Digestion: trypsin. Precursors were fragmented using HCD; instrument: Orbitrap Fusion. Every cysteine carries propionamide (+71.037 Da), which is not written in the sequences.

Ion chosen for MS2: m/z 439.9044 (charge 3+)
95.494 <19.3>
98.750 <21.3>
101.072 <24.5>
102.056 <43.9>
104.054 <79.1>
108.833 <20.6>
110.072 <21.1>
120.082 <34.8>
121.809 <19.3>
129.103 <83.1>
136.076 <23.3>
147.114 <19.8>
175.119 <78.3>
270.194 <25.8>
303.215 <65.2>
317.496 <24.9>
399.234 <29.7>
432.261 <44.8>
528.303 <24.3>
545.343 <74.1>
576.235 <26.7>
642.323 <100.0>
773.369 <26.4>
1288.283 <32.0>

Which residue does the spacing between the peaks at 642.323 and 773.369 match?
A difference of 131.046 is observed; it matches methionine (M), residue mass 131.040.

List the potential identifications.
RIEQDMLEKR (confidence 0.99)

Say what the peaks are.
101.072 [immonium Q]; 102.056 [immonium E]; 104.054 [immonium M]; 175.119 [y1]; 270.194 [b2]; 303.215 [y2]; 399.234 [b3]; 432.261 [y3]; 545.343 [y4]; 642.323 [b5]; 773.369 [b6]

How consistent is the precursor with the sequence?
Theoretical m/z = 439.9030, thus error = +3.3 ppm.